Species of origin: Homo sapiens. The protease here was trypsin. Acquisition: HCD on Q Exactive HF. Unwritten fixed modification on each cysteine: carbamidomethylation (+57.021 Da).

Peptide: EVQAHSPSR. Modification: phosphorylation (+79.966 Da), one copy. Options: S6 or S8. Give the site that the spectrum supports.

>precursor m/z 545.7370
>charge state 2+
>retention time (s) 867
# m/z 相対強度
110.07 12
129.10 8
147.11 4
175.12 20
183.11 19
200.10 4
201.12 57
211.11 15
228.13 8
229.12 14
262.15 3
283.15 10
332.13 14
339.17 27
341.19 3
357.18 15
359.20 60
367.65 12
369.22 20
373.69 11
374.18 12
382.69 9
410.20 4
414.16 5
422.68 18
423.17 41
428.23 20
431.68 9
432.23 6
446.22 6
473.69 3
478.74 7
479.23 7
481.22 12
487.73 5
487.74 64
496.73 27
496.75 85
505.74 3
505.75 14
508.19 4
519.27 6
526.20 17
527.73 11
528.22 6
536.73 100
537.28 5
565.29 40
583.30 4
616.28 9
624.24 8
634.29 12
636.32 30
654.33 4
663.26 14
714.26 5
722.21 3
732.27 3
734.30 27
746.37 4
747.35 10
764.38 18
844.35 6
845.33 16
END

The modification must be on S6, not on S8, to fit y(2) at 262.15, y(3) at 359.20 and b(6) at 732.27. Modification site S6, peptide EVQAHS[+79.9663]PSR.

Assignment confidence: 0.99
Peak assignments: 536.73 = parent-H2O++, 496.75 = parent-H3PO4++, 359.20 = y(3), 201.12 = a(2), 423.17 = y(7)-NH3++, 565.29 = y(5)-H3PO4, 636.32 = y(6)-H3PO4, 339.17 = b(3)-H2O, 734.30 = y(6), 428.23 = y(4)-H3PO4, 175.12 = y(1), 422.68 = y(7)-H2O++, 764.38 = y(7)-H3PO4, 526.20 = y(4), 845.33 = y(7)-NH3, 357.18 = b(3), 211.11 = b(2)-H2O, 229.12 = b(2), 663.26 = y(5), 332.13 = y(5)++, 110.07 = Imm-H, 634.29 = b(6)-H3PO4, 367.65 = y(6)++, 481.22 = y(8)++, 283.15 = y(5)-H3PO4++, 431.68 = y(7)++, 382.69 = y(7)-H3PO4++, 228.13 = internal VQ, 844.35 = y(7)-H2O, 432.23 = y(8)-H3PO4++, 714.26 = b(6)-H2O, 410.20 = b(4)-H2O, 200.10 = internal QA, 508.19 = y(4)-H2O, 732.27 = b(6), 262.15 = y(2), 341.19 = y(3)-H2O